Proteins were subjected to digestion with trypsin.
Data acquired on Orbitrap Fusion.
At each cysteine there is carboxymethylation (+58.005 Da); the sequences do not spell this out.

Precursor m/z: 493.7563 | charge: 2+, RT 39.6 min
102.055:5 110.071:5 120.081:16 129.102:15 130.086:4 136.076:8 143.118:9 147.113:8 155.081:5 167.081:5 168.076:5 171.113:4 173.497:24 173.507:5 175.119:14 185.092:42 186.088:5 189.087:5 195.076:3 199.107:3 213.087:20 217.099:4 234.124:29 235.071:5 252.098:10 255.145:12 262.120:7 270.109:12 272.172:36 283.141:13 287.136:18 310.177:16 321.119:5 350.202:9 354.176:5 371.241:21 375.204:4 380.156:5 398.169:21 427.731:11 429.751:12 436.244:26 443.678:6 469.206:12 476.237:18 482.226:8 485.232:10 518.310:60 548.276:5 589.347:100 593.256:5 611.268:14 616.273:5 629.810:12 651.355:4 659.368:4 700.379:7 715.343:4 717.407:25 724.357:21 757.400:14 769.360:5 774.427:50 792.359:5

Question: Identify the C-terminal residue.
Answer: Arginine, symbol R.

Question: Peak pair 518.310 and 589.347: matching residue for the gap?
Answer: The spacing comes out at 71.037. That corresponds to alanine (A), residue mass 71.037.

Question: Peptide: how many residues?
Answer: Its length is 9 residues.

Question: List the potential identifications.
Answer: {"DPGQAFVPR": "99%"}

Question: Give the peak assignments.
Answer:
175.119: y1 +R
272.172: y2 +P
371.241: y3 +V
518.310: y4 +F
589.347: y5 +A
717.407: y6 +Q
774.427: y7 +G
436.244: y8++ +P
213.087: b2 +DP
270.109: b3 +G
398.169: b4 +Q
469.206: b5 +A
616.273: b6 +F
715.343: b7 +V
255.145: y2-NH3
700.379: y6-NH3
757.400: y7-NH3
427.731: y8-NH3++
195.076: b2-H2O
252.098: b3-H2O
380.156: b4-H2O
185.092: a2
155.081: int PG
186.088: int GQ
283.141: int PGQ
354.176: int PGQA
120.081: imm F

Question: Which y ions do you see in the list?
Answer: y1, y2, y3, y4, y5, y6, y7 and y8.